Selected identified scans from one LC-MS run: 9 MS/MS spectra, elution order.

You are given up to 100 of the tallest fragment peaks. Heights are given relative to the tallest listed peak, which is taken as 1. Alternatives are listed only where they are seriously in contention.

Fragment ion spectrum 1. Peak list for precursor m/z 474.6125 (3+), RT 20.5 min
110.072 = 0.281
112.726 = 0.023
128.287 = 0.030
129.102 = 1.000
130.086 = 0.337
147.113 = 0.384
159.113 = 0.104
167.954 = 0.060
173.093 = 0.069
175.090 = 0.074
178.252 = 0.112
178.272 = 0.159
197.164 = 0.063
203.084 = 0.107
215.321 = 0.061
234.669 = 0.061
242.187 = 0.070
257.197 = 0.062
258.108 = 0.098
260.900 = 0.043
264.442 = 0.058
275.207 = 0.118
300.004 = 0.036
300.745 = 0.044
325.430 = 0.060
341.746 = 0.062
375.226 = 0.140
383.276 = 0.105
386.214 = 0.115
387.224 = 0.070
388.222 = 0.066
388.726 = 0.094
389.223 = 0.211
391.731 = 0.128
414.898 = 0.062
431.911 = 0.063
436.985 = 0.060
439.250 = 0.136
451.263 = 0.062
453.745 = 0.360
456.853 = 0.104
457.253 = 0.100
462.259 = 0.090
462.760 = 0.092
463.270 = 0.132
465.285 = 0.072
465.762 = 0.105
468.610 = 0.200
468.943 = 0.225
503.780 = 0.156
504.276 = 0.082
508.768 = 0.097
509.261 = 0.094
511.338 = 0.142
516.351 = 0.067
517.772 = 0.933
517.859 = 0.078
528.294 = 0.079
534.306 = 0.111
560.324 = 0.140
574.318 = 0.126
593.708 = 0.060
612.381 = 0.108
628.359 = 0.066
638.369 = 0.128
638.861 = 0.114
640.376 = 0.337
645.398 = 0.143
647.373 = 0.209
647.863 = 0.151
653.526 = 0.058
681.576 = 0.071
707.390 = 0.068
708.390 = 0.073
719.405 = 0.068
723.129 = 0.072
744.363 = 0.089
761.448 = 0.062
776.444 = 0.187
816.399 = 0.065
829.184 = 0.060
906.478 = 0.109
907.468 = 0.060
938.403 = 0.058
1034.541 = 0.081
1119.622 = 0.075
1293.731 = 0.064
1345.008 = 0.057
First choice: RILQEHEQIKK
Probability correct: 0.99
Modified residues: none; Monoisotopic mass: 1420.8150 Da; Protein match: Eukaryotic translation initiation factor 3 subunit A (EIF3A, Q14152); Organism: Homo sapiens; Order not fixed by the main ion series: R1-L3
What each peak is:
110.072	imm. H
129.102	y1-H2O
130.086	y1-NH3
147.113	y1
242.187	internal IK
257.197	y2-H2O
258.108	internal QE
275.207	y2
383.276	b3
389.223	b6++
391.731	y6++
453.745	b7++
468.610	precursor-H2O+++
468.943	precursor-NH3+++
508.768	b8-H2O++
509.261	b8-NH3++
511.338	b4
516.351	y4
517.772	b8++
574.318	b9++
612.381	a5
628.359	y5-NH3
638.369	b10++
640.376	b5
645.398	y5
906.478	b7
1034.541	b8

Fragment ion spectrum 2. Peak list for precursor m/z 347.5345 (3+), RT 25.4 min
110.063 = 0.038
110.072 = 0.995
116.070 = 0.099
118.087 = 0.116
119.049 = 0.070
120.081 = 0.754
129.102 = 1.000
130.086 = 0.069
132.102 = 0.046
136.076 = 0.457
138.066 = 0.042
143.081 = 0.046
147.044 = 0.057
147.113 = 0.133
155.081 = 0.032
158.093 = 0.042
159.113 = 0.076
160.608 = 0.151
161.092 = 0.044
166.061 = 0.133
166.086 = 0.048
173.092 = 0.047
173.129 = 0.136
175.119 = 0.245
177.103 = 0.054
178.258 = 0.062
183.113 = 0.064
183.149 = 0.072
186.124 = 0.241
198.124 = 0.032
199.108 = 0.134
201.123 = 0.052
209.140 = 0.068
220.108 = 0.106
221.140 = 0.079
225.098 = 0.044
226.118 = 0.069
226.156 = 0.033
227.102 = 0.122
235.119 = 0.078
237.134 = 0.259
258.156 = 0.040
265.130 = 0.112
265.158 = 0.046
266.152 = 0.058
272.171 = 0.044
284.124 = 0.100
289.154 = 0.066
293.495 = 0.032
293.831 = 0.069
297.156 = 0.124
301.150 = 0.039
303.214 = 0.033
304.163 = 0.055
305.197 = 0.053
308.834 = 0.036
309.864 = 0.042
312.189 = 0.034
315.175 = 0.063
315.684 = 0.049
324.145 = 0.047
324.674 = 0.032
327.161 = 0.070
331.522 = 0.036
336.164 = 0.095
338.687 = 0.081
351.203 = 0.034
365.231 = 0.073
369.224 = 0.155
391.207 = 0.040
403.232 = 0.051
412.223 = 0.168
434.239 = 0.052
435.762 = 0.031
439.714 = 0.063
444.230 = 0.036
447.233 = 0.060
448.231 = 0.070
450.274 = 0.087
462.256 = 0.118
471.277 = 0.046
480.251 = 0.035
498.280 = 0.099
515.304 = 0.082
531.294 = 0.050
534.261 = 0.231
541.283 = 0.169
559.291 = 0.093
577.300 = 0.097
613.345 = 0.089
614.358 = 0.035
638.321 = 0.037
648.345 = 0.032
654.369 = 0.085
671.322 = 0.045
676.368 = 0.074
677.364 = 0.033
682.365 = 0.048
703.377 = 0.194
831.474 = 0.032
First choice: KVHPEGKFV
Probability correct: 0.95
Modified residues: none; Monoisotopic mass: 1039.5815 Da; Protein match: 26S proteasome regulatory subunit 8 (PSMC5, P62195); Organism: Homo sapiens; Order not fixed by the main ion series: K1-H3, P4-E5
What each peak is:
110.072	imm. H
118.087	y1
120.081	imm. F
265.158	y2
284.124	internal PEG
324.674	b6++
338.687	y6++
365.231	b3
412.223	internal PEGK
448.231	y8-NH3++
450.274	y4
462.256	b8++
559.291	internal PEGKF
648.345	b6
676.368	y6

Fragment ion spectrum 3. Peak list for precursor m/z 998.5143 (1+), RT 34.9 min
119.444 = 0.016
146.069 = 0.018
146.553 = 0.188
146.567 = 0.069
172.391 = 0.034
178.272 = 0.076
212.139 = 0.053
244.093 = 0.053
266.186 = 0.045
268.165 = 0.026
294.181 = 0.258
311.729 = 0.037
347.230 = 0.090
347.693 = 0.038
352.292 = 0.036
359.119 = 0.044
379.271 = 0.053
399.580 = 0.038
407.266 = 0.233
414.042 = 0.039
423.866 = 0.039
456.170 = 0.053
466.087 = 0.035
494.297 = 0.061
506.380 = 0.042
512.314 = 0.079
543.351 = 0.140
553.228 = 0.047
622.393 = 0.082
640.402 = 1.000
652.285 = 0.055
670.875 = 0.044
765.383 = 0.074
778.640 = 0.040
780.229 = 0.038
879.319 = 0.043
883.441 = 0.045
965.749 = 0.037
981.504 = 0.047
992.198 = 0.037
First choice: NEDPPVISK
Probability correct: 0.99
Modified residues: none; Monoisotopic mass: 997.5080 Da; Protein match: Centrosome-associated protein 350 (CEP350, Q5VT06); Organism: Homo sapiens; Order not fixed by the main ion series: N1-E2, S8-K9
What each peak is:
244.093	b2
294.181	internal PPV
347.230	y3
359.119	b3
407.266	internal PPVI
456.170	b4
494.297	internal PPVIS
543.351	y5
553.228	b5
622.393	y6-H2O
640.402	y6
652.285	b6
765.383	b7
981.504	precursor-NH3

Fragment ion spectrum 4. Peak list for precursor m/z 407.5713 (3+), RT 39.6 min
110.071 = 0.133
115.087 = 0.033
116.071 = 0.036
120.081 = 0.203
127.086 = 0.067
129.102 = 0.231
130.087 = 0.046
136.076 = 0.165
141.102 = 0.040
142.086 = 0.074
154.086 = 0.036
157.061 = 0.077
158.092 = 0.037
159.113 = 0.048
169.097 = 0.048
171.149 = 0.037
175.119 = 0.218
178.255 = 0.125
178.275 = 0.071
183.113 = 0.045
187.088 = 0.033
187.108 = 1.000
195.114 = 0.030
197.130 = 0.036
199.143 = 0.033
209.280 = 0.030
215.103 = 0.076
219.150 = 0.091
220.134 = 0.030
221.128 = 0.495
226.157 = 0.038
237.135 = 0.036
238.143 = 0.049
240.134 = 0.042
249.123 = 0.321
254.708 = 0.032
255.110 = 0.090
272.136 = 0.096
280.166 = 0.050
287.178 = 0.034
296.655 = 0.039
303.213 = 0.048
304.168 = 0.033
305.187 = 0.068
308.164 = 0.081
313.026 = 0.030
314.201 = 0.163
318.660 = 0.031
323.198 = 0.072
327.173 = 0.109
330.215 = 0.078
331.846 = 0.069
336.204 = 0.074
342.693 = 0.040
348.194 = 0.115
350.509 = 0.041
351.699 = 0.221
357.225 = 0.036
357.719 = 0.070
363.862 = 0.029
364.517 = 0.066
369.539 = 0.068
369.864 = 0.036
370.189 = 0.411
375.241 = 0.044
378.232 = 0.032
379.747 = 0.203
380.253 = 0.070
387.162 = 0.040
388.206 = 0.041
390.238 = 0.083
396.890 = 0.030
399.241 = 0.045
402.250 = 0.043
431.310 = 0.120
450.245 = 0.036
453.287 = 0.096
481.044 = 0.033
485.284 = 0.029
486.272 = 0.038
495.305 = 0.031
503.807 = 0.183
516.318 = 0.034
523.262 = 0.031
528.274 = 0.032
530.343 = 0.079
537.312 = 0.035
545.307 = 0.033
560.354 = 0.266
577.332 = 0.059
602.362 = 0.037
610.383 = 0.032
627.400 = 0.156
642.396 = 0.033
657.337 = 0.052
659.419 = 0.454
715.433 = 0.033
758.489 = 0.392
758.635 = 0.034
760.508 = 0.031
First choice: DVTFVVEKKR
Probability correct: 0.99
Modified residues: none; Monoisotopic mass: 1219.6925 Da; Protein match: BTB/POZ domain-containing protein 9 (BTBD9, Q96Q07); Organism: Homo sapiens; Order not fixed by the main ion series: D1-V2
What each peak is:
120.081	imm. F
158.092	y1-NH3
175.119	y1
187.108	a2
215.103	b2
303.213	y2
330.215	y5++
336.204	y8+++
348.194	internal VTF
379.747	y6++
431.310	y3
453.287	y7++
503.807	y8++
560.354	y4
642.396	y5-NH3
659.419	y5
758.489	y6

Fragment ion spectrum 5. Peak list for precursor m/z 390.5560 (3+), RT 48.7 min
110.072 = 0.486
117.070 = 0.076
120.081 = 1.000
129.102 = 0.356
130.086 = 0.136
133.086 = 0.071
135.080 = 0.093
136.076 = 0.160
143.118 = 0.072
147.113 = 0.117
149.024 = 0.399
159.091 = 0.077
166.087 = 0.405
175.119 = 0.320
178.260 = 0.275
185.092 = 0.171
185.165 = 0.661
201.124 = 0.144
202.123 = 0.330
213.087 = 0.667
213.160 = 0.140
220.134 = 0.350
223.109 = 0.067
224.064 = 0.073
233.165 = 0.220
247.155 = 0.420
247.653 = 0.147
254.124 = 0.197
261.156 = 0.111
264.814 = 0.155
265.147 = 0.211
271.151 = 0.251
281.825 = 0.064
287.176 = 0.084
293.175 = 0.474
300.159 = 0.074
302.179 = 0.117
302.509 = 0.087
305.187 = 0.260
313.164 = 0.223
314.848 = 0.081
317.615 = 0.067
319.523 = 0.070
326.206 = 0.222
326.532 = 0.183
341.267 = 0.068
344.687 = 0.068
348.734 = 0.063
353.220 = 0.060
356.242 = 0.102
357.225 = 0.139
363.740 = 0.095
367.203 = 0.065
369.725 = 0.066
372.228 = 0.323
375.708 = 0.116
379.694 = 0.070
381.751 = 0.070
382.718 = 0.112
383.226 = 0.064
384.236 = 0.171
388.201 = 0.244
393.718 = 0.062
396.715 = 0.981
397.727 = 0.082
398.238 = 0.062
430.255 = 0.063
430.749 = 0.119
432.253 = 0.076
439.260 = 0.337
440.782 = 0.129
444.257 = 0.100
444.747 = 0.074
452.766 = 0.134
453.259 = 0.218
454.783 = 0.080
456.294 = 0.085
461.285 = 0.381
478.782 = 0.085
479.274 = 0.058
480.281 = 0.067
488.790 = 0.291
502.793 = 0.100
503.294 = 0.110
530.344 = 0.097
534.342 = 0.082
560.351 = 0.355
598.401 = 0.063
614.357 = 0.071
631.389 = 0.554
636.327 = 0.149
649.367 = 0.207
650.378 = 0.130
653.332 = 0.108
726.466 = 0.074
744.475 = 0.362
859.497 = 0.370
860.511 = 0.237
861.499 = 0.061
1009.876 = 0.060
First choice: NRLHDRIVF
Probability correct: 0.99
Modified residues: none; Monoisotopic mass: 1168.6465 Da; Protein match: Pyridoxine-5'-phosphate oxidase (PNPO, Q9NVS9); Organism: Homo sapiens; Order not fixed by the main ion series: N1-R2
What each peak is:
110.072	imm. H
120.081	imm. F
166.087	y1
254.124	b2-NH3
261.156	b4++
271.151	b2
356.242	a3
384.236	b3
388.201	b6-NH3++
393.718	y6++
396.715	b6++
444.257	b7-H2O++
444.747	b7-NH3++
453.259	b7++
502.793	b8++
503.294	b8++ isotope
534.342	y4
636.327	b5
649.367	y5
Probably co-isolated: IVPDIAVGTKR, charge 3, m/z 390.24; its peaks: y1 175.119, b2 213.160, y4 461.285, y5 560.351, y6 631.389, y7 744.475, y8 859.497

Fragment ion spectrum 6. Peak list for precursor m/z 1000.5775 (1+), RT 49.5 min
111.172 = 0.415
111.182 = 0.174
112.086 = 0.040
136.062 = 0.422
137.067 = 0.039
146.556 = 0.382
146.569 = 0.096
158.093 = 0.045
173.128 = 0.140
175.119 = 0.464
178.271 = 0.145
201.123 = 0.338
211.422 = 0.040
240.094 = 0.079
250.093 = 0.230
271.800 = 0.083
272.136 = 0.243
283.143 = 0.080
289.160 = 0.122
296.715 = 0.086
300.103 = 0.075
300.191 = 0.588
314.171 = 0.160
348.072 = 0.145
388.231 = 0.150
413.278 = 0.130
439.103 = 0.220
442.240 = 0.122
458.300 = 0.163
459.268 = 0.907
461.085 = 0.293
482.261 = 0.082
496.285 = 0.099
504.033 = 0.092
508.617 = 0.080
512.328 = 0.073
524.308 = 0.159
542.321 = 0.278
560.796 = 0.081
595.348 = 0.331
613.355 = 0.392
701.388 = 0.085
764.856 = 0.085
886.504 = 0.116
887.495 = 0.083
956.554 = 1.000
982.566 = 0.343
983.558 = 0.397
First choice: TVVLEAVNR
Probability correct: 0.99
Modified residues: none; Monoisotopic mass: 999.5713 Da; Protein match: Gamma-parvin (PARVG, Q9HBI0); Organism: Homo sapiens; Order not fixed by the main ion series: T1-V2
What each peak is:
112.086	imm. R-NH3
173.128	a2
175.119	y1
201.123	b2
289.160	y2
300.191	b3
314.171	internal LEA
388.231	y3
413.278	b4
442.240	y4-NH3
459.268	y4
524.308	b5-H2O
542.321	b5
595.348	b6-H2O
613.355	b6
701.388	y6
982.566	precursor-H2O
983.558	precursor-NH3

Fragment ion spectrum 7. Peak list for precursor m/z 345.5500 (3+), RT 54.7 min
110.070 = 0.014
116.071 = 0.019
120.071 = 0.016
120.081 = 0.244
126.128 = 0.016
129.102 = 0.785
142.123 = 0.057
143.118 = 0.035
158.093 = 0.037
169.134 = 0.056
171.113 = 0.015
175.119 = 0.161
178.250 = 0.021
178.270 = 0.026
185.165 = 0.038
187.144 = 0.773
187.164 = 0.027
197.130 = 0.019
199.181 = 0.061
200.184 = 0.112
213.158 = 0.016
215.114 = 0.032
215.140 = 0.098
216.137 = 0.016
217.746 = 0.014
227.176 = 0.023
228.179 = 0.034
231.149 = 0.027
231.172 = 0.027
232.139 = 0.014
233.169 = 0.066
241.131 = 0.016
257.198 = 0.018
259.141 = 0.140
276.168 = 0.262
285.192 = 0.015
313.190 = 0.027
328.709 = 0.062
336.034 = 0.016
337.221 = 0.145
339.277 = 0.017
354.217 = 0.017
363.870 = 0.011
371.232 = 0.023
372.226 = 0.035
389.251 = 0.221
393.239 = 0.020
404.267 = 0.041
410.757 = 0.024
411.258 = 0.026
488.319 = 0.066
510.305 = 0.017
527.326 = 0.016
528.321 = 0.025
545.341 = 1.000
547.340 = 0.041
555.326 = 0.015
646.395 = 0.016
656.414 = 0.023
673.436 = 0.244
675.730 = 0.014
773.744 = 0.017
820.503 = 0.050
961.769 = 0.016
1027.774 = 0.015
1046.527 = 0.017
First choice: TLFKGVITR
Probability correct: 0.99
Modified residues: none; Monoisotopic mass: 1033.6284 Da; Protein match: Structural maintenance of chromosomes flexible hinge domain-containing protein 1 (SMCHD1, A6NHR9); Organism: Homo sapiens; Order not fixed by the main ion series: T1-L2
What each peak is:
120.081	imm. F
158.093	y1-NH3
175.119	y1
187.144	a2
197.130	b2-H2O
215.140	b2
259.141	y2-NH3
276.168	y2
285.192	internal KGV
328.709	y6-NH3++
337.221	y6++
371.232	internal GVIT
372.226	y3-NH3
389.251	y3
410.757	y7++
488.319	y4
527.326	y5-H2O
545.341	y5
646.395	b6
656.414	y6-NH3
673.436	y6
820.503	y7

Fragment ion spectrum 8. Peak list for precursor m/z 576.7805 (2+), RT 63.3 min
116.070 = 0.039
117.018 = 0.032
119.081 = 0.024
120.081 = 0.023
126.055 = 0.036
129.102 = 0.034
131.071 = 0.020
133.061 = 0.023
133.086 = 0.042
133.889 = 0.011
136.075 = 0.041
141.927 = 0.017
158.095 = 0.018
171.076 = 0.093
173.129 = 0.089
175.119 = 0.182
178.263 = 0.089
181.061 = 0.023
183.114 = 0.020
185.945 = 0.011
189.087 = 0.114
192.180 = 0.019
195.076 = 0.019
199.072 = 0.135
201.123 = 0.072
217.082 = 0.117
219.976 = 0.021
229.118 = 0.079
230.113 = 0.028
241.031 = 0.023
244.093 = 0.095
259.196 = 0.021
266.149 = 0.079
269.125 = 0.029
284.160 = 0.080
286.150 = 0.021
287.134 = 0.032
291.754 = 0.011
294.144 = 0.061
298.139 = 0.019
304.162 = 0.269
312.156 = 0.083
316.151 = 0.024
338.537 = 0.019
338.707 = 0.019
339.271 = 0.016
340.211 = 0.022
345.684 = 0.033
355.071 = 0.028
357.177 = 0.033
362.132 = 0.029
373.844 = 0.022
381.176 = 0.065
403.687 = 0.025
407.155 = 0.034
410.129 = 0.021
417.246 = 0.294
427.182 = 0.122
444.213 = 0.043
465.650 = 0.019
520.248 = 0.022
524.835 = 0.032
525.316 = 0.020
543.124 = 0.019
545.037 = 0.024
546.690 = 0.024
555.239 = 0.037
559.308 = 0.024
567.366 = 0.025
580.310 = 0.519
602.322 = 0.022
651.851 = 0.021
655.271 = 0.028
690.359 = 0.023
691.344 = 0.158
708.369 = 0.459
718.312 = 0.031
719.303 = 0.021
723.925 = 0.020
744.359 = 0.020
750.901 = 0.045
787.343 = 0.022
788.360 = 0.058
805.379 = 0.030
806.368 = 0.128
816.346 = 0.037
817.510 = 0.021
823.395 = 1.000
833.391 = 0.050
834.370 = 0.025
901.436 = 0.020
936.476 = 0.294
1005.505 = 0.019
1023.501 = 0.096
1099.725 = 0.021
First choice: ESIDQYIER
Probability correct: 0.99
Modified residues: none; Monoisotopic mass: 1151.5459 Da; Protein match: Nucleolar and spindle-associated protein 1 (NUSAP1, Q9BXS6); Organism: Homo sapiens; Order not fixed by the main ion series: E1-S2
What each peak is:
136.075	imm. Y
173.129	internal SI-CO
175.119	y1
183.114	internal SI-H2O
189.087	a2
199.072	b2-H2O
201.123	internal SI
217.082	b2
229.118	internal ID
244.093	internal DQ
286.150	y2-H2O
287.134	y2-NH3
298.139	internal SID-H2O
304.162	y2
312.156	b3-H2O
316.151	internal SID
345.684	y5-H2O++
357.177	internal IDQ
403.687	y6-NH3++
407.155	internal DQY
417.246	y3
427.182	b4-H2O
555.239	b5-H2O
580.310	y4
690.359	y5-H2O
691.344	y5-NH3
708.369	y5
718.312	b6-H2O
805.379	y6-H2O
806.368	y6-NH3
823.395	y6
936.476	y7
1005.505	y8-H2O

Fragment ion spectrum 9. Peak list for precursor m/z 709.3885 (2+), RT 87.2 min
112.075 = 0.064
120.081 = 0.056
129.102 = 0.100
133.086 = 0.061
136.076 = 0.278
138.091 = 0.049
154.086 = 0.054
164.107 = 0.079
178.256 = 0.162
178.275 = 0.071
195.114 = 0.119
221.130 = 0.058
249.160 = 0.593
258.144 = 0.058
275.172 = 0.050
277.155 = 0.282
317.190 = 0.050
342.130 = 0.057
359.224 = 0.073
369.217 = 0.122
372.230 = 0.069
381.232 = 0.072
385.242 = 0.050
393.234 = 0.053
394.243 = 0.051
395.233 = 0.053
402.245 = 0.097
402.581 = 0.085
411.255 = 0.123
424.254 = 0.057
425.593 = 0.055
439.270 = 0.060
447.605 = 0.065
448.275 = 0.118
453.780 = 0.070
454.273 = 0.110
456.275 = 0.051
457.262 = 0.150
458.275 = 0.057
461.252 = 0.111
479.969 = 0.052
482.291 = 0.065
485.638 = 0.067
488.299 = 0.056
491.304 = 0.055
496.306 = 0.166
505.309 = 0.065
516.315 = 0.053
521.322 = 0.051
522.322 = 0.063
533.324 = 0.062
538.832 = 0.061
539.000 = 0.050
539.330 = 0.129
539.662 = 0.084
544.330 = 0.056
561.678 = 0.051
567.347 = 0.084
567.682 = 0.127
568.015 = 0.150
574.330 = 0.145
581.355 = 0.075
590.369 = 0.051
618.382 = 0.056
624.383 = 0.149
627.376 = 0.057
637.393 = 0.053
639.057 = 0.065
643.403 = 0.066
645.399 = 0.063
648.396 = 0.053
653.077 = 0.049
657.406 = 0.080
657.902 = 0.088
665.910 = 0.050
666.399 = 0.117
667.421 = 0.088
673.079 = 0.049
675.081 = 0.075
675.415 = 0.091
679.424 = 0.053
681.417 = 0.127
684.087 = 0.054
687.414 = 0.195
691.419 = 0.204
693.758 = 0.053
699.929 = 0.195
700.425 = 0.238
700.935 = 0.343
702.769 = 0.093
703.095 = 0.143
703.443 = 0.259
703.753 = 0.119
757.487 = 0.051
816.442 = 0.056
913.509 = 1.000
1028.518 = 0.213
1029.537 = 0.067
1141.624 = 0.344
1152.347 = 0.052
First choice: YILDPELLGASAR
Probability correct: 0.99
Modified residues: none; Monoisotopic mass: 1416.7613 Da; Protein match: Diacylglycerol kinase zeta (DGKZ, Q13574); Organism: Homo sapiens; Order not fixed by the main ion series: Y1-I2, G9-R13
What each peak is:
136.076	imm. Y
249.160	a2
277.155	b2
342.130	internal DPE
372.230	b3-H2O
457.262	y9++
461.252	y5
574.330	y6
687.414	y7
816.442	y8
913.509	y9
1028.518	y10
1141.624	y11

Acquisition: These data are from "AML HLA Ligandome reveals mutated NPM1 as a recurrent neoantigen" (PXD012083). Sample source (organism): Homo sapiens. Conditions of this sample: clinical group: acute myeloid leukemia; extract: HLA-bound peptides (immunoprecipitation). No protease was added before measurement. Fragmentation by HCD.